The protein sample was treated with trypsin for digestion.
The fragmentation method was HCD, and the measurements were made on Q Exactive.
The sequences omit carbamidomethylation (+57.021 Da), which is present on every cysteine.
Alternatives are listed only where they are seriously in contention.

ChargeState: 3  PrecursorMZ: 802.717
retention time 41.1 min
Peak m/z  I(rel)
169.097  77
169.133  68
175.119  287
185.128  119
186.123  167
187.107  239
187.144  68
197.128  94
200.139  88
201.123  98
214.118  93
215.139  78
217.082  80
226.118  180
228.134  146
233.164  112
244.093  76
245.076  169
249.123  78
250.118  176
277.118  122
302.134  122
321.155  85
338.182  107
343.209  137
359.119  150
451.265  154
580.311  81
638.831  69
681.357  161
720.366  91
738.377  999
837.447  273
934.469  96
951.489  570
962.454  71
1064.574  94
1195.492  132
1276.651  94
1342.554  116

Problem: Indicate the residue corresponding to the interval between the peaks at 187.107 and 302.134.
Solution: The gap is 115.027, which matches aspartate (D), residue mass 115.027.

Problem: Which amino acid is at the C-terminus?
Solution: Arginine (R)

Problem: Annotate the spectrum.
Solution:
mz,ion
175.119,y1
338.182,y2
451.265,y3
580.311,y4
681.357,y5
738.377,y6
837.447,y7
951.489,y8
1064.574,y9
187.107,b2
302.134,b3
1195.492,b10
1342.554,b11
321.155,y2-NH3
720.366,y6-H2O
934.469,y8-NH3
169.097,b2-H2O
186.123,int. NV-CO
200.139,int. IN-CO
214.118,int. NV
217.082,int. DE-CO
228.134,int. IN
244.093,int. EN
245.076,int. DE
249.123,int. FE-CO
277.118,int. FE
359.119,int. DEN

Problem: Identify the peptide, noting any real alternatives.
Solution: SVDENMDKFEFINVGTELYR
Probability: 0.99
Other possibilities: n/a

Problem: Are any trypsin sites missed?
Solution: 1, namely after K8.

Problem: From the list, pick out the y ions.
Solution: y1, y2, y3, y4, y5, y6, y7, y8 and y9.

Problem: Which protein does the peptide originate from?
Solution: Valine--tRNA ligase (valS, A0AAW4MT47, Catenibacterium mitsuokai), residues 617 to 636 (not unique: other genes encoding it, 1).